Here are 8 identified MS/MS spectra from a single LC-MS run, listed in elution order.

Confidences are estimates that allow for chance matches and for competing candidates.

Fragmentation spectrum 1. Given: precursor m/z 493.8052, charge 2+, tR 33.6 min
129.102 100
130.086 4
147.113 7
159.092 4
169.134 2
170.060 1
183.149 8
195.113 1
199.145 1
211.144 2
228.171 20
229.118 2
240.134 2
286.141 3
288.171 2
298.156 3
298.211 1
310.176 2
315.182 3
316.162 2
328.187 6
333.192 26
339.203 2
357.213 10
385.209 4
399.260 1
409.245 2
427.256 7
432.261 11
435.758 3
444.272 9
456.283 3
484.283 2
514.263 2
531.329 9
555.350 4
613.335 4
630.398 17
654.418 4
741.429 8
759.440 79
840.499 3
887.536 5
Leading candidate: VKEVVVWK, 99%
Error: -0.2 ppm
Peaks accounted for:
mz,ion
129.102,y1-H2O
130.086,y1-NH3
147.113,y1
159.092,imm(W)
199.145,int. VV
211.144,b2-NH3
228.171,b2
229.118,int. EV
298.211,int. VVV
310.176,int. EVV-H2O
315.182,y2-H2O
316.162,y2-NH3
328.187,int. EVV
333.192,y2
339.203,b3-H2O
357.213,b3
427.256,int. EVVV
432.261,y3
435.758,y7-NH3++
444.272,y7++
456.283,b4
531.329,y4
555.350,b5
630.398,y5
654.418,b6
741.429,y6-H2O
759.440,y6
840.499,b7
887.536,y7

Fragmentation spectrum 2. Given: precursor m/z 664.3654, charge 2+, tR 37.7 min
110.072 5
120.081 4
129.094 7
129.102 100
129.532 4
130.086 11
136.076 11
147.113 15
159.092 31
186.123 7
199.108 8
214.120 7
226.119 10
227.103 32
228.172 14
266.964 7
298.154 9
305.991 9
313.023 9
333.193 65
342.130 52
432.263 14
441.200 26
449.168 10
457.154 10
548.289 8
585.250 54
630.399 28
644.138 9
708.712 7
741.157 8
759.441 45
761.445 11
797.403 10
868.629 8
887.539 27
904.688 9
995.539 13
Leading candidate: PEDVKEVVVWK, 99%
Error: -1.6 ppm
Peaks accounted for:
mz,ion
129.102,y1-H2O
130.086,y1-NH3
147.113,y1
159.092,imm(W)
199.108,a2
227.103,b2
228.172,int. VK
333.193,y2
342.130,b3
432.263,y3
441.200,b4
630.399,y5
759.441,y6
797.403,b7
887.539,y7
995.539,b9

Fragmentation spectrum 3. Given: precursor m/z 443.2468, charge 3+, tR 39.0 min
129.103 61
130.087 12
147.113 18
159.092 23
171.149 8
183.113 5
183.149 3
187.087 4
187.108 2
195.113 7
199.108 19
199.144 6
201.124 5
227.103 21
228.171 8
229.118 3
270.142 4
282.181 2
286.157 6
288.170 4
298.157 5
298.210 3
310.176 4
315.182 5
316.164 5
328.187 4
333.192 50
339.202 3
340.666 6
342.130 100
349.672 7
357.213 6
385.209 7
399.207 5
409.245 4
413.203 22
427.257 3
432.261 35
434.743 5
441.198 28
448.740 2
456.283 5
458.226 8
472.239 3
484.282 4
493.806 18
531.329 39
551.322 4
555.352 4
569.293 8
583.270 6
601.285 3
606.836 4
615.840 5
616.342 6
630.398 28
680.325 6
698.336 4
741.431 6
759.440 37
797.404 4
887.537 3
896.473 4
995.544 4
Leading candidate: PEDVKEVVVWK, 99%
Error: +0.2 ppm
Peaks accounted for:
mz,ion
129.103,y1-H2O
130.087,y1-NH3
147.113,y1
159.092,imm(W)
171.149,int. VV-CO
199.108,a2
199.144,int. VV
201.124,int. EV-CO
227.103,b2
228.171,int. VK
229.118,int. EV
286.157,int. VW
298.210,int. VVV
310.176,int. EVV-H2O
315.182,y2-H2O
316.164,y2-NH3
328.187,int. EVV
333.192,y2
339.202,int. VKE-H2O
340.666,b6-H2O++
342.130,b3
349.672,b6++
357.213,int. VKE
399.207,b7++
413.203,a4
427.257,int. EVVV
432.261,y3
441.198,b4
448.740,b8++
456.283,int. VKEV
472.239,int. EDVK
493.806,y8++
531.329,y4
551.322,y9++
569.293,b5
606.836,y10-H2O++
615.840,y10++
616.342,y10++ isotope
630.398,y5
680.325,b6-H2O
698.336,b6
741.431,y6-H2O
759.440,y6
797.404,b7
887.537,y7
896.473,b8
995.544,b9

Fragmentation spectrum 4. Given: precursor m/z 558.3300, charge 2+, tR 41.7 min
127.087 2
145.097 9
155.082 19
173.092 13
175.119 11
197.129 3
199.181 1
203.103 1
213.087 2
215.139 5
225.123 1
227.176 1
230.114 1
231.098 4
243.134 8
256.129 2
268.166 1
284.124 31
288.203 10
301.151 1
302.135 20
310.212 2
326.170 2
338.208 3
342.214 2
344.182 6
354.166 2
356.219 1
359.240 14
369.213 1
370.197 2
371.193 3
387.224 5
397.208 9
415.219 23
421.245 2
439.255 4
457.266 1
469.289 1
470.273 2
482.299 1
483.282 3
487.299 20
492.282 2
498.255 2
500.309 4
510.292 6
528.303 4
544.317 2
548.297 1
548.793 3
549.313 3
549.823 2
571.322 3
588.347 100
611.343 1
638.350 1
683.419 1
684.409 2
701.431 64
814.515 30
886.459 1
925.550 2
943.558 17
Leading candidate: ATELITQALR, 90%
Error: +9.7 ppm
Peaks accounted for:
mz,ion
145.097,a2
155.082,b2-H2O
173.092,b2
175.119,y1
197.129,int. IT-H2O
199.181,int. LI-CO
203.103,int. TE-CO
213.087,int. TE-H2O
215.139,int. IT
225.123,int. EL-H2O
227.176,int. LI
230.114,int. TQ
231.098,int. TE
243.134,int. EL
284.124,b3-H2O
288.203,y2
301.151,int. TQA
302.135,b3
326.170,int. TEL-H2O
338.208,int. ELI-H2O
342.214,y3-NH3
344.182,int. TEL
356.219,int. ELI
359.240,y3
387.224,a4
397.208,b4-H2O
415.219,b4
457.266,int. TELI
469.289,y4-H2O
470.273,y4-NH3
487.299,y4
500.309,a5
510.292,b5-H2O
528.303,b5
571.322,y5-NH3
588.347,y5
611.343,b6-H2O
683.419,y6-H2O
684.409,y6-NH3
701.431,y6
814.515,y7
925.550,y8-H2O
943.558,y8

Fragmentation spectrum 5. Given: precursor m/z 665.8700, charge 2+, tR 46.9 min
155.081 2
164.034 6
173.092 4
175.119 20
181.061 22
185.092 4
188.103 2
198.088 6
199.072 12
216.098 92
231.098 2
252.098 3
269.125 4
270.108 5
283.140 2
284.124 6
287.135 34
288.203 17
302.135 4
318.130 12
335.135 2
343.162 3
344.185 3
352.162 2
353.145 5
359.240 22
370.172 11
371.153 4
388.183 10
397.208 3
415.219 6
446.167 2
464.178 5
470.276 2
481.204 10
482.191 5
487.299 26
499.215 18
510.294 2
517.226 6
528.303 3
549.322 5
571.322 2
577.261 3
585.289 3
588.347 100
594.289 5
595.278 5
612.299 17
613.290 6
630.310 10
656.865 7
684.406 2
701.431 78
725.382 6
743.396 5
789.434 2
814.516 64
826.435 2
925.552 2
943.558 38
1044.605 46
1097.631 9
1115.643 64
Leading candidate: SQATELITQALR, 99%
Error: +0.2 ppm
Peaks accounted for:
mz,ion
155.081,int. AT-H2O
173.092,int. AT
175.119,y1
188.103,a2
198.088,b2-H2O
199.072,b2-NH3
216.098,b2
231.098,int. TE
269.125,b3-H2O
270.108,b3-NH3
284.124,int. ATE-H2O
287.135,b3
288.203,y2
302.135,int. ATE
344.185,int. TEL
359.240,y3
370.172,b4-H2O
371.153,b4-NH3
388.183,b4
415.219,int. ATEL
470.276,y4-NH3
487.299,y4
499.215,b5-H2O
517.226,b5
549.322,y10-H2O++
571.322,y5-NH3
588.347,y5
612.299,b6-H2O
630.310,b6
656.865,precursor-H2O++
684.406,y6-NH3
701.431,y6
725.382,b7-H2O
743.396,b7
814.516,y7
826.435,b8-H2O
925.552,y8-H2O
943.558,y8
1044.605,y9
1097.631,y10-H2O
1115.643,y10

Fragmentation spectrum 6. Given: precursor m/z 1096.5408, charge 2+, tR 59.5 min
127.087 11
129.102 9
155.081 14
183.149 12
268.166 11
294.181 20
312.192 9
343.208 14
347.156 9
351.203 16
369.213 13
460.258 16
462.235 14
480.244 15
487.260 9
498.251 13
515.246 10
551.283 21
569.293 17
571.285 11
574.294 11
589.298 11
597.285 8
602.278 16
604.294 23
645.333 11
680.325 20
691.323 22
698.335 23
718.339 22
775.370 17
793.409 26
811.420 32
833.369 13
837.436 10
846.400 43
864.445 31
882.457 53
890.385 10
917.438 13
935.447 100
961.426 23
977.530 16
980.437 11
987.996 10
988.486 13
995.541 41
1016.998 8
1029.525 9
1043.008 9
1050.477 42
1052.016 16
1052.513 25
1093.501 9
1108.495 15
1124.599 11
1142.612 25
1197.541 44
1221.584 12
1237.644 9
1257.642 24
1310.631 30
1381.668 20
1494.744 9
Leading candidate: GPLTEAELALFDPFSKEEGAA, 99%
Error: -0.7 ppm
Peaks accounted for:
mz,ion
127.087,a2
155.081,b2
268.166,b3
294.181,int. PLT-H2O
312.192,int. PLT
347.156,y4
351.203,b4-H2O
369.213,b4
460.258,int. PFSK
480.244,b5-H2O
498.251,b5
551.283,b6-H2O
569.293,b6
589.298,int. PFSKE
604.294,y6
680.325,b7-H2O
691.323,y7
698.335,b7
718.339,int. PFSKEE
793.409,b8-H2O
811.420,b8
864.445,b9-H2O
882.457,b9
917.438,y9-H2O
935.447,y9
977.530,b10-H2O
987.996,b18++
995.541,b10
1043.008,b20-H2O++
1050.477,y10
1052.016,b20++
1052.513,b20++ isotope
1124.599,b11-H2O
1142.612,b11
1197.541,y11
1257.642,b12
1310.631,y12
1381.668,y13
1494.744,y14

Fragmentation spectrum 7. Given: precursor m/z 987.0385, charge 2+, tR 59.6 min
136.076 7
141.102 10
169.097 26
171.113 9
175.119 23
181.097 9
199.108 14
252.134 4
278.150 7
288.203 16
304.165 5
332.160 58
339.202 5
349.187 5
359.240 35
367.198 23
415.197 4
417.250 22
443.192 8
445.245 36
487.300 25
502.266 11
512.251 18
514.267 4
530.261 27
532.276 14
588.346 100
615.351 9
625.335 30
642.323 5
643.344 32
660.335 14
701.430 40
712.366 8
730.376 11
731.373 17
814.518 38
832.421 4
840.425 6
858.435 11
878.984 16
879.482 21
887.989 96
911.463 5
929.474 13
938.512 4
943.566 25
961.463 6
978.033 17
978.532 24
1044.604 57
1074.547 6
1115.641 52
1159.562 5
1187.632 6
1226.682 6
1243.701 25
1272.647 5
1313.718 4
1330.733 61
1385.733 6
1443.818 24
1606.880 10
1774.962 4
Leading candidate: PTPAYLSQATELITQALR, 99%
Error: -0.3 ppm
Peaks accounted for:
mz,ion
136.076,imm(Y)
141.102,int. PA-CO
169.097,int. PA
171.113,a2
175.119,y1
181.097,b2-H2O
199.108,b2
278.150,b3-H2O
288.203,y2
332.160,int. PAY
339.202,a4
349.187,b4-H2O
359.240,y3
367.198,b4
445.245,int. PAYL
487.300,y4
502.266,a5
512.251,b5-H2O
530.261,b5
532.276,int. PAYLS
588.346,y5
615.351,a6
625.335,b6-H2O
643.344,b6
660.335,int. PAYLSQ
701.430,y6
712.366,b7-H2O
730.376,b7
814.518,y7
840.425,b8-H2O
858.435,b8
878.984,y16-H2O++
879.482,y16-NH3++
887.989,y16++
911.463,b9-H2O
929.474,b9
938.512,y17++
978.033,precursor-H2O++
978.532,precursor-NH3++
1044.604,y9
1115.641,y10
1159.562,b11
1226.682,y11-NH3
1243.701,y11
1272.647,b12
1313.718,y12-NH3
1330.733,y12
1385.733,b13
1443.818,y13
1606.880,y14
1774.962,y16

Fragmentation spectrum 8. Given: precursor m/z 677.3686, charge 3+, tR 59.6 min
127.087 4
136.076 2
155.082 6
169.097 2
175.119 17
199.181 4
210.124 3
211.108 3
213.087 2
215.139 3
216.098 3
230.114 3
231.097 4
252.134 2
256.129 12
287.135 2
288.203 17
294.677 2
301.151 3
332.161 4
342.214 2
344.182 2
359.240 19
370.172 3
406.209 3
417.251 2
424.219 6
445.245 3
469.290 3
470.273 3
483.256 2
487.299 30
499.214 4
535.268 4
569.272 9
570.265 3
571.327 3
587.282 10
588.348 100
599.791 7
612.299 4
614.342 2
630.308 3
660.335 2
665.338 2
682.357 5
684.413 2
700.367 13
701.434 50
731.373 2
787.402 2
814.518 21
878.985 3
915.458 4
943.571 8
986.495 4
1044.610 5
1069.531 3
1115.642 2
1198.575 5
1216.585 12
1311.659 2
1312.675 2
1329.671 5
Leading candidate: GPTPAYLSQATELITQALR, 99%
Error: -0.2 ppm
Peaks accounted for:
mz,ion
127.087,a2
136.076,imm(Y)
155.082,b2
169.097,int. PA
175.119,y1
213.087,int. TE-H2O
215.139,int. IT
216.098,int. SQ
230.114,int. TQ
231.097,int. TE
256.129,b3
287.135,int. SQA
288.203,y2
294.677,y5++
301.151,int. QAT
332.161,int. PAY
342.214,y3-NH3
344.182,int. TEL
359.240,y3
406.209,b5-H2O
424.219,b5
445.245,int. PAYL
469.290,y4-H2O
470.273,y4-NH3
487.299,y4
569.272,b6-H2O
587.282,b6
588.348,y5
660.335,int. PAYLSQ
682.357,b7-H2O
700.367,b7
701.434,y6
787.402,b8
814.518,y7
878.985,y16-H2O++
915.458,b9
986.495,b10
1044.610,y9
1069.531,b11-H2O
1115.642,y10
1198.575,b12-H2O
1216.585,b12
1311.659,b13-H2O
1329.671,b13

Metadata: Sample: Homo sapiens. Method used for fragmentation: HCD.